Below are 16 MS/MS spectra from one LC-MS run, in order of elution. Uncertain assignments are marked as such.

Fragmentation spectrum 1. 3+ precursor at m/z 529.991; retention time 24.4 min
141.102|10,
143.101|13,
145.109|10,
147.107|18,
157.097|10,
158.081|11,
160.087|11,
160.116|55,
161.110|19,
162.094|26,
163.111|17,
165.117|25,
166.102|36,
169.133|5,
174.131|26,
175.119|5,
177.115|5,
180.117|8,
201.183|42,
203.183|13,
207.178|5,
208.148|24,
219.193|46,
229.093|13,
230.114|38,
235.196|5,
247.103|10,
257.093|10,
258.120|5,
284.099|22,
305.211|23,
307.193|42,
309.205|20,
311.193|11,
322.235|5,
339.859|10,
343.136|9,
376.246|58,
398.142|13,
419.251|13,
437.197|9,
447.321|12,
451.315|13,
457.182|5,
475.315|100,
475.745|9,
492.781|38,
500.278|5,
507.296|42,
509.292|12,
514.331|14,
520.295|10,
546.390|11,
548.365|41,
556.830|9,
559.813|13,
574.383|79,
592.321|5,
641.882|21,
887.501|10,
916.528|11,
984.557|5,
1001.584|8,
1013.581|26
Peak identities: nothing assigned
Peptide call: not identified

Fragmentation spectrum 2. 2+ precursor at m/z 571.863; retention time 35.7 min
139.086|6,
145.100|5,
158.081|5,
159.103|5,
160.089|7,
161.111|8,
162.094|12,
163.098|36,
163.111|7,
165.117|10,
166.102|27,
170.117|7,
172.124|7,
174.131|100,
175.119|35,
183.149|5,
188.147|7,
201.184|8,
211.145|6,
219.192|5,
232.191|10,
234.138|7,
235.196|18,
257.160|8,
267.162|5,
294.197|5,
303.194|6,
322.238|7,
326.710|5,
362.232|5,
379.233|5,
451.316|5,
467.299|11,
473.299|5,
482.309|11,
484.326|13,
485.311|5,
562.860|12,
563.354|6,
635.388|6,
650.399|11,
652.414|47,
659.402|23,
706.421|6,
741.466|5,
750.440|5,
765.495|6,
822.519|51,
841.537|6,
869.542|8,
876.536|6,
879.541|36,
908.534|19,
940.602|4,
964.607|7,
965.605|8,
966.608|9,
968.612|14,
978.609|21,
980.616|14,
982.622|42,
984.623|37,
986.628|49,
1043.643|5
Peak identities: nothing assigned
Peptide call: none found

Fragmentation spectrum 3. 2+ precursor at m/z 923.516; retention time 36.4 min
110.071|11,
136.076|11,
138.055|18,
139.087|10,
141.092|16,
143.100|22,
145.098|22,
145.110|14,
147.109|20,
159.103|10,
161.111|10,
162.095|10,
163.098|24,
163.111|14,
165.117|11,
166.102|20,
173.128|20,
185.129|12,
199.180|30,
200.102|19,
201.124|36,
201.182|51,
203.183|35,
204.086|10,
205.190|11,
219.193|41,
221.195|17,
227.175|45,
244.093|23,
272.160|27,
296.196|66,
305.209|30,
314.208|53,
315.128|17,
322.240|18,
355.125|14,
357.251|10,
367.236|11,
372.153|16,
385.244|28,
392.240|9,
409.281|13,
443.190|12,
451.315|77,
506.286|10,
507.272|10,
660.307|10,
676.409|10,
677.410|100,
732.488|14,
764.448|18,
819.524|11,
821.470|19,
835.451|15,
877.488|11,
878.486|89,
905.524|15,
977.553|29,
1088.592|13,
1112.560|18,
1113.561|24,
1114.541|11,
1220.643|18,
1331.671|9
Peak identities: a2 199.18; b2 227.18; int SLA 272.16; b3-H2O 296.20; b3 314.21; int AQD 315.13; int QDQ 372.15; int LSLA 385.24; b4-H2O 409.28; int AQDQ 443.19; y1 451.32; y3 677.41; y4 764.45; y5 821.47; y6 878.49; y7 977.55; y8-NH3 1088.59; y9 1220.64; y10-NH3 1331.67
Peptide call: ILSLAQDQVGGSPEK[iTRAQ8plex]
Estimated confidence: 99%

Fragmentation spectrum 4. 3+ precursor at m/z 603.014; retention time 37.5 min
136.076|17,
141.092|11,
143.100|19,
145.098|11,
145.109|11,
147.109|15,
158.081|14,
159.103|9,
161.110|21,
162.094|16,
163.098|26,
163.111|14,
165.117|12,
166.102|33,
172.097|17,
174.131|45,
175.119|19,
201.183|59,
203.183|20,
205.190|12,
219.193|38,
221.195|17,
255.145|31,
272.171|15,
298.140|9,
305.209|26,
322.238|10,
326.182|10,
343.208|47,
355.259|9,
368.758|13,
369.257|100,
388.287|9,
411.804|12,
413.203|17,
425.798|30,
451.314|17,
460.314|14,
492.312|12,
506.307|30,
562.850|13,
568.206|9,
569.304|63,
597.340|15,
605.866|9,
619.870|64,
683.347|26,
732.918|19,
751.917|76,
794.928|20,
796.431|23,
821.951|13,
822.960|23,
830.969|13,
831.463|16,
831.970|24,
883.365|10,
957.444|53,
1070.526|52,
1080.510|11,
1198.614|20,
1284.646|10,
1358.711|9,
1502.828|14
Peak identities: nothing assigned
Peptide call: unknown

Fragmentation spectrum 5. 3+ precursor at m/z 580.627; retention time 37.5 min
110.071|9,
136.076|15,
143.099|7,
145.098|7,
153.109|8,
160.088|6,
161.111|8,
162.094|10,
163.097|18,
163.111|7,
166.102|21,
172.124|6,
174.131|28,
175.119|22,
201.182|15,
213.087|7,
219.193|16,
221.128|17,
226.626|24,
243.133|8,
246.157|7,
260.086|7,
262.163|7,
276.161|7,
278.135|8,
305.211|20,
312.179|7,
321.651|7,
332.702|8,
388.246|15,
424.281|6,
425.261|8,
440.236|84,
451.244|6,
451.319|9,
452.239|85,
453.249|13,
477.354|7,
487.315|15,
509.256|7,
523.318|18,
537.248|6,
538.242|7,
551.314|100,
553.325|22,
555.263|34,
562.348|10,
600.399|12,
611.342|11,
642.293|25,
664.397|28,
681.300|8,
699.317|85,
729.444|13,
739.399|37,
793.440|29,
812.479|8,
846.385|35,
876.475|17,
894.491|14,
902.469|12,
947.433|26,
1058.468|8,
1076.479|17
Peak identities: nothing assigned
Peptide call: unknown

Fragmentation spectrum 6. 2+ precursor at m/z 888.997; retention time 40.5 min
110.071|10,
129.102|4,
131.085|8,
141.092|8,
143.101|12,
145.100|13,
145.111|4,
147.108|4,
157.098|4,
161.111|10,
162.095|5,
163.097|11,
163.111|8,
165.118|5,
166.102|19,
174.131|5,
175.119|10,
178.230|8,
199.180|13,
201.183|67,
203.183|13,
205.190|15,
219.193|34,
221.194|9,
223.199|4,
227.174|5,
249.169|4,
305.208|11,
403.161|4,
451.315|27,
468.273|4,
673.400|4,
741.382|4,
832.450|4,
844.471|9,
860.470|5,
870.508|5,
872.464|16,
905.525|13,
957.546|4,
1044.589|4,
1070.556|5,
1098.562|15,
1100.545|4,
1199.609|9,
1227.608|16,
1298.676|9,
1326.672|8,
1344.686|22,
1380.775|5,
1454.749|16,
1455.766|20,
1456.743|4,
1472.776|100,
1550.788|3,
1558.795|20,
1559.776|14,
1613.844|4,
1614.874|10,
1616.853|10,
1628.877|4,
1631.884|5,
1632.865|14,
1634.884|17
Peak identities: a2 199.18; b2 227.17; y1 451.32; y11 2+ 832.45; a7 844.47; b7 872.46; y5 905.53; y6-NH3 1044.59; b9 1098.56; a10 1199.61; b10 1227.61; a11 1298.68; b11 1326.67; y10 1550.79
Peptide call: LLQC[+58.0055]LSRPEEVK[+304.2054]
Estimated confidence: 60%
Other candidates: something else (confidence 40%)

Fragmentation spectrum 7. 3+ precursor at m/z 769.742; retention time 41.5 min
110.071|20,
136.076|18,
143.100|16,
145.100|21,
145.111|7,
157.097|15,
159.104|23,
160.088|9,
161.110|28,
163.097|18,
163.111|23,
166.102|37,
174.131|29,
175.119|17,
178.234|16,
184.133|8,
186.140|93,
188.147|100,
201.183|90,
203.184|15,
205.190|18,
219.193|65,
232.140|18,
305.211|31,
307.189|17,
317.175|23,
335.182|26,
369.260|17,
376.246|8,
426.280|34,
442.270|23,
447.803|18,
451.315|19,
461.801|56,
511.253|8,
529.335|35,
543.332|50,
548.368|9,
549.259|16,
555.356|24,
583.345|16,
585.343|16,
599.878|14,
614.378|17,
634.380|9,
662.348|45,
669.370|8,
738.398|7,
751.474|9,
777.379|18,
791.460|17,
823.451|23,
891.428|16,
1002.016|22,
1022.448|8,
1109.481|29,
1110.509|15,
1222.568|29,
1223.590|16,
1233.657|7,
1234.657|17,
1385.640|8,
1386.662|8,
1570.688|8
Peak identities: imm(Y) 136.08; y1 175.12; y2 232.14; intact tag 305.21; b1 2+ 369.26; b2 2+ 426.28; b3 2+ 461.80; b4 2+ 543.33; y5 549.26; b5 2+ 599.88; b6-H2O 2+ 634.38; y6 662.35; y7 777.38; b9 2+ 823.45; y8 891.43; y9 1022.45; y10 1109.48; y11 1222.57; y12 1385.64; y14 1570.69
Peptide call: [iTRAQ8plex]-K[iTRAQ8plex]NAYLSMNDISTEGR
Estimated confidence: 99%

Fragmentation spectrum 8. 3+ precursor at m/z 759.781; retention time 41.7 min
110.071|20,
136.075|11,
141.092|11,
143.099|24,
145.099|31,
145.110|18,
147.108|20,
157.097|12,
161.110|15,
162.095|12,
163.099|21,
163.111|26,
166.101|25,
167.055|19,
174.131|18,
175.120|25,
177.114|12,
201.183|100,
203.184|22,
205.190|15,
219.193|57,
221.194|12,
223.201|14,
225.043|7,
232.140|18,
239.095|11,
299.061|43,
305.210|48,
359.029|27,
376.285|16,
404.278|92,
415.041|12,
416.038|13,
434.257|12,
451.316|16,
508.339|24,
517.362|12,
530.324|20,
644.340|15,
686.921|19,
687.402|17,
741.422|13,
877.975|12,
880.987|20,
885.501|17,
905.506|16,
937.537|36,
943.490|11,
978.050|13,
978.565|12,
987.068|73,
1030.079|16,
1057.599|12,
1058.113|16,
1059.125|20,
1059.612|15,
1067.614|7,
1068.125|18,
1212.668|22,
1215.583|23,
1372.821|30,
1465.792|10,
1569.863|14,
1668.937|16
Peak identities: intact tag 305.21; a1 376.29; b1 404.28; y1 451.32; y2 508.34; b2 517.36; y4-H2O 2+ 530.32; y7 2+ 686.92; y10 2+ 880.99; b10 2+ 885.50; b5 905.51; y11 2+ 937.54; y7 1372.82
Peptide call: [iTRAQ8plex]-VIC[Carboxymethyl]VQPVVK[iTRAQ8plex]DGK[iTRAQ8plex] with a sodium ion in place of a proton (+21.982 Da) (unlocalised)
Estimated confidence: 30%
Other candidates: something else (confidence 70%)

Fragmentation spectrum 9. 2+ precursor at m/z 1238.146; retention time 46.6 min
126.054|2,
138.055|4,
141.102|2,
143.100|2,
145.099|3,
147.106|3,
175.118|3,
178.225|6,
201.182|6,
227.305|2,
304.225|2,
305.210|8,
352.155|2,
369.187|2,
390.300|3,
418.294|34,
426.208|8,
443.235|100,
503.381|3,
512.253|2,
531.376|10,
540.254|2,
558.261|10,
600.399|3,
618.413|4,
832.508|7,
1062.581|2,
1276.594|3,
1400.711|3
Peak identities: y1 175.12; intact tag 305.21; y3-NH3 369.19; a1 390.30; b1 418.29; y4-NH3 426.21; y4 443.24; a2 503.38; b2 531.38; y5 558.26; b3-H2O 600.40; b3 618.41; b5 832.51; b7 1062.58; b10 1400.71
Peptide call: [iTRAQ8plex]-LISVDTEHSNIYLQN[Deamidated]GPNR
Estimated confidence: 90%

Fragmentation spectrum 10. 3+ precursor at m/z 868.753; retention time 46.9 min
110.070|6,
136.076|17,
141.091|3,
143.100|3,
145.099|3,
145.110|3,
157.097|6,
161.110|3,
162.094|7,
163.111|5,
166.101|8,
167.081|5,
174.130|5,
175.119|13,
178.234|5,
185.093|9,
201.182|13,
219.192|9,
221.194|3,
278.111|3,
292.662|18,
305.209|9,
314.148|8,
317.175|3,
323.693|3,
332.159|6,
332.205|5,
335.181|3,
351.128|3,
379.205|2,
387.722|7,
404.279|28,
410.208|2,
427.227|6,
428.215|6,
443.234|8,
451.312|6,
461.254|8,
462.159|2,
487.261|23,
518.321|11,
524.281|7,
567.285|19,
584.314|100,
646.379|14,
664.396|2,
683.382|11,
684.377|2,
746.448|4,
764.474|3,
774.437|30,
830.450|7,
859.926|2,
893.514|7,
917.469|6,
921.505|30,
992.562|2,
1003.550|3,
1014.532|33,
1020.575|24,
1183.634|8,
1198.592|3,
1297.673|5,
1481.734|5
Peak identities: imm(H) 110.07; imm(Y) 136.08; y1 175.12; y5 2+ 292.66; int FVY 410.21; y4 487.26; y5-NH3 567.29; y5 584.31; y6 683.38; y7 830.45; a5 893.51; b5 921.51
Peptide call: [+304.2054]-NQQFVYNC[+58.0055]DHYFVPPSQR
Estimated confidence: 70%
Other candidates: [+304.2054]-NQQVFYNC[+58.0055]DHYFVPPSQR (confidence 5%); something else (confidence 25%)

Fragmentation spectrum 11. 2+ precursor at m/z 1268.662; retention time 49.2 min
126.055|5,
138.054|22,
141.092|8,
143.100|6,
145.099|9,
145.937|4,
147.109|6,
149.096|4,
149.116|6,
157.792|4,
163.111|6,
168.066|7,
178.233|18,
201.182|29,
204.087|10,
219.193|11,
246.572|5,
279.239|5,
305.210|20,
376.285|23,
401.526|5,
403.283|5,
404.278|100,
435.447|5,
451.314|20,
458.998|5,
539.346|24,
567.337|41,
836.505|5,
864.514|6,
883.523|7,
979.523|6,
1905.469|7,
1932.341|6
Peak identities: intact tag 305.21; a1 376.29; b1 404.28; y1 451.31; a2 539.35; b2 567.34; b5 864.51; y5 883.52; b6 979.52
Peptide call: [+304.2054]-VYPTVN[+0.9840]C[+58.0055]QSLGQTSLMK[+304.2054]
Estimated confidence: 60%
Other candidates: something else (confidence 40%)

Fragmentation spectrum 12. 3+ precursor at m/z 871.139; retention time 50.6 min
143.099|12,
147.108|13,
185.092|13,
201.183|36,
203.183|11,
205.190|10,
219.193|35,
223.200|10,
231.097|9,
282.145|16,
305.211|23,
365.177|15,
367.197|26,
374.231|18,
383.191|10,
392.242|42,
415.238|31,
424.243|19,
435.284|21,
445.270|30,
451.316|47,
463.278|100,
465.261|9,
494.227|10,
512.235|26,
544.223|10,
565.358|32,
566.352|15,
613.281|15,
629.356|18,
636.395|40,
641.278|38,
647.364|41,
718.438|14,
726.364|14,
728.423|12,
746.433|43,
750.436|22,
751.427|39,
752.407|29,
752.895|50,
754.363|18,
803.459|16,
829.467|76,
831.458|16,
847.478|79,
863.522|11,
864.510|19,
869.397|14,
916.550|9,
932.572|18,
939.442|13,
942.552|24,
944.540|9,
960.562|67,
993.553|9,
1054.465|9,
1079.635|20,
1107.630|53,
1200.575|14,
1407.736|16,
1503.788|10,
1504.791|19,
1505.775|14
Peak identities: nothing assigned
Peptide call: no confident match

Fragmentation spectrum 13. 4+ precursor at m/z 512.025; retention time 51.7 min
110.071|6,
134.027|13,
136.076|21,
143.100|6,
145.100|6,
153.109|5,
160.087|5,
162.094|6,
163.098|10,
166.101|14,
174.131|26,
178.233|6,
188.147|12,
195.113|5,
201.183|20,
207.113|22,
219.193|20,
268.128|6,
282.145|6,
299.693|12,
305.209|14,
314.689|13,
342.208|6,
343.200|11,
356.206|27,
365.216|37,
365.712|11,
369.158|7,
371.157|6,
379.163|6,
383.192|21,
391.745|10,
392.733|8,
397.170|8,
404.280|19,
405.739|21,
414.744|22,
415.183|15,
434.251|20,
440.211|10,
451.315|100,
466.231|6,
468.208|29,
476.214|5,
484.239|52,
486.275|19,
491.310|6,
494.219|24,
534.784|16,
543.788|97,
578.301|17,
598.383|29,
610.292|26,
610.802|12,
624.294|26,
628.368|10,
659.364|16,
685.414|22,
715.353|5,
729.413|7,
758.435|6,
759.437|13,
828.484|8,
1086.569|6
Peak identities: imm(H) 110.07; y2 2+ 299.69; intact tag 305.21; b3 2+ 314.69; b4-H2O 2+ 356.21; b4 2+ 365.22; b1 404.28; b5-H2O 2+ 405.74; b5 2+ 414.74; y1 451.32; b6 2+ 486.28; b2 491.31; b7-H2O 2+ 534.78; b7 2+ 543.79; y2 598.38; b8 2+ 624.29; b3 628.37; y3 685.41; b10-H2O 2+ 715.35; b4 729.41; b5 828.48; b7 1086.57
Peptide call: [+304.2054]-VSHTVE[+14.0157]DC[+58.0055]LSFK[+304.2054]
Estimated confidence: 35%
Other candidates: something else (confidence 65%)

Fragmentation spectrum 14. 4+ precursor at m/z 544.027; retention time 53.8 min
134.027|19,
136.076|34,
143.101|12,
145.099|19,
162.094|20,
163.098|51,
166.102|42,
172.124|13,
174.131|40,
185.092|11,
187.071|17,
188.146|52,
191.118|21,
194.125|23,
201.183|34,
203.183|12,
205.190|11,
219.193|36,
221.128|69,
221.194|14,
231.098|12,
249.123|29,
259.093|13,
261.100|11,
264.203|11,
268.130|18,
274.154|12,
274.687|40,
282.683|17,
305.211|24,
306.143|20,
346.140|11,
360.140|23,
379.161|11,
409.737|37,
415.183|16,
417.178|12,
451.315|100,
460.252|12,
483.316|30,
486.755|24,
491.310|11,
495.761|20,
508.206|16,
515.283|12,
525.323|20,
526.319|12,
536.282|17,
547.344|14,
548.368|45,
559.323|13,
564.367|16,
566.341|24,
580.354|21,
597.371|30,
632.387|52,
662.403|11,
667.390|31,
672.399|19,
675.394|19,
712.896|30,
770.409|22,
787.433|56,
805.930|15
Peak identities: a2 221.13; b2 249.12; intact tag 305.21; b3 306.14; y1 451.32; y6 2+ 547.34; y2 580.35; y8 2+ 632.39; y9 2+ 712.90; y10 2+ 770.41; y11 2+ 805.93
Peptide call: TFGAGEADC[+58.0055]GLRPLFEK[+304.2054]
Estimated confidence: 90%

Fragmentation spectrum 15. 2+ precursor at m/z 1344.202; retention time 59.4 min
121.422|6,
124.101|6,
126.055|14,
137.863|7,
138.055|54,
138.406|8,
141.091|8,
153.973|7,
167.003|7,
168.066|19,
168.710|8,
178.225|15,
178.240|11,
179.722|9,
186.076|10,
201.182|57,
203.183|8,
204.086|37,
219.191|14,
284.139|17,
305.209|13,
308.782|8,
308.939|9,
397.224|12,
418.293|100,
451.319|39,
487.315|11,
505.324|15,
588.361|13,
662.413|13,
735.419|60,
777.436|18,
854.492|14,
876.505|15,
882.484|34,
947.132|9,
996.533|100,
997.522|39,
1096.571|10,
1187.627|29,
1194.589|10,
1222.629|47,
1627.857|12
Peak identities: int PW 284.14; int PWI 397.22; b1 418.29; y1 451.32; b2-H2O 487.32; b2 505.32; b3-H2O 588.36; y3-CH4SO 662.41; b4 735.42; y4-CH4SO 777.44; a5 854.49; y5-CH4SO 876.51; b5 882.48; b6 996.53; b8 1222.63
Peptide call: [iTRAQ8plex]-LSTEFNPEPWIQVDM[Oxidation]QK[iTRAQ8plex] picked at isotope +1
Estimated confidence: 70%
Other candidates: [iTRAQ8plex]-LSTEFNPEPW[Oxidation]IQVDMQK[iTRAQ8plex] picked at isotope +1 (confidence 10%); something else (confidence 20%)

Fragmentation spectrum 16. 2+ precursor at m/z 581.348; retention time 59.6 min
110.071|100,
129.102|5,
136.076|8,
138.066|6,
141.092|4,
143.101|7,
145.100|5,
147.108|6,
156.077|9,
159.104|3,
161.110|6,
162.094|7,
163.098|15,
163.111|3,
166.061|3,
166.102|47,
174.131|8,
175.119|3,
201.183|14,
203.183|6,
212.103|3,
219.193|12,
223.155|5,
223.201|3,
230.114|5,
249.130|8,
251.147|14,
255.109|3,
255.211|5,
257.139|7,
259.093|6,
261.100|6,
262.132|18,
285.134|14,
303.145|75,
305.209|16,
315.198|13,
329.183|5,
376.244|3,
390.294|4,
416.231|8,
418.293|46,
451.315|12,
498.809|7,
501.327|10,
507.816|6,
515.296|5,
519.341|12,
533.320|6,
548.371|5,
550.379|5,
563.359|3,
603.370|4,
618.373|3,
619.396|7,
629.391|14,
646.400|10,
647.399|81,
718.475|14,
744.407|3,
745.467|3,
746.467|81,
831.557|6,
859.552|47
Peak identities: imm(H) 110.07; int TQ-H2O 212.10; int LH-CO 223.16; int TQ 230.11; int LH 251.15; y2-H2O 285.13; y2 303.15; int TQV 329.18; a1 390.29; y3 416.23; b1 418.29; b6 2+ 498.81; b2-H2O 501.33; y4 515.30; b2 519.34; a3 619.40; b3-H2O 629.39; b3 647.40; a4 718.48; y6 744.41; b4 746.47; a5 831.56; b5 859.55
Peptide call: [iTRAQ8plex]-ITQVLHF
Estimated confidence: 98%

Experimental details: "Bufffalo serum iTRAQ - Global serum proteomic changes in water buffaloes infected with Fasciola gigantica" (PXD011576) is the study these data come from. Taxonomy: Bos taurus. The study examines how infection with the liver fluke Fasciola gigantica changes the serum proteome of water buffaloes, in search of diagnostic biomarkers. Infected and mock-infected buffaloes were sampled at 3, 42 and 70 days post-infection, and pooled serum samples were compared by iTRAQ 8-plex labelling. Selected proteins were then validated by PRM. Conditions of this sample: material: serum; extract: abundant protein depletion (ProteoMiner), tryptic peptides. Protease used: trypsin. Spectra were acquired by HCD fragmentation; the instrument was LTQ Orbitrap.